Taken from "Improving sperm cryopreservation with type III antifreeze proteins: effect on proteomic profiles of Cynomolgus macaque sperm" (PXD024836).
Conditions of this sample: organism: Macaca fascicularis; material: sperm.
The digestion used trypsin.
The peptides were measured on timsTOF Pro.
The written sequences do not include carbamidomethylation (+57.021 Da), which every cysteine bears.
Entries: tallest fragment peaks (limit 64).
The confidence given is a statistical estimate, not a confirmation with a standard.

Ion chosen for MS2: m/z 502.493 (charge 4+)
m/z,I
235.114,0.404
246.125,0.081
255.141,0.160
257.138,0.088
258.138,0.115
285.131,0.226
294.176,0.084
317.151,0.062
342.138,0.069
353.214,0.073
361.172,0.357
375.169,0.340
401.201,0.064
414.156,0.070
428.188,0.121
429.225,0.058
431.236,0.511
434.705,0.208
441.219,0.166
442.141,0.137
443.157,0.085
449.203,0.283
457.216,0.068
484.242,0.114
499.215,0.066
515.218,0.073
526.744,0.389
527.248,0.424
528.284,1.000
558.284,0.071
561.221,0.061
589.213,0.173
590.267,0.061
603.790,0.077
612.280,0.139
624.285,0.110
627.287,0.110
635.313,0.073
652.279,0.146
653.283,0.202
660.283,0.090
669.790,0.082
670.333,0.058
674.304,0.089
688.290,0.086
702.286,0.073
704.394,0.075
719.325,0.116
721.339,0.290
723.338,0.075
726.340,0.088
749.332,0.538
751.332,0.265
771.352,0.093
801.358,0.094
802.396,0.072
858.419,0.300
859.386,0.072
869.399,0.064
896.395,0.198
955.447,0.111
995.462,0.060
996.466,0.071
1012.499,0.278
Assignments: y2 +FK (294.176); y3 +H (431.236); y4 +P (528.284); y6^2 +CL (401.201); y7 +G (858.419); y9 +GP (1012.499); y17^2 (955.447); b6 (612.280); b7 +H (749.332); b7^2 (375.169); b8 +F (896.395); b9 +V (995.462); b10^2 +G (526.744); b12^2 +PG (603.790); a7 (721.339); int(PGCL) (428.188); int(GHFV) (441.219); int(PISCG) (515.218); int(PISCGH) (652.279); b10^2 iso1 (527.248); b9 iso1 (996.466)
Potential peptides:
- PPISCGHFVGPGCLPHFK (prob. 0.99)
Calculated monoisotopic mass: 2005.9655 Da; Intensity explained: 51%; Termini: one end was not made by the enzyme; Residues whose order the peaks leave open: P2-G6, C13-L14, F17-K18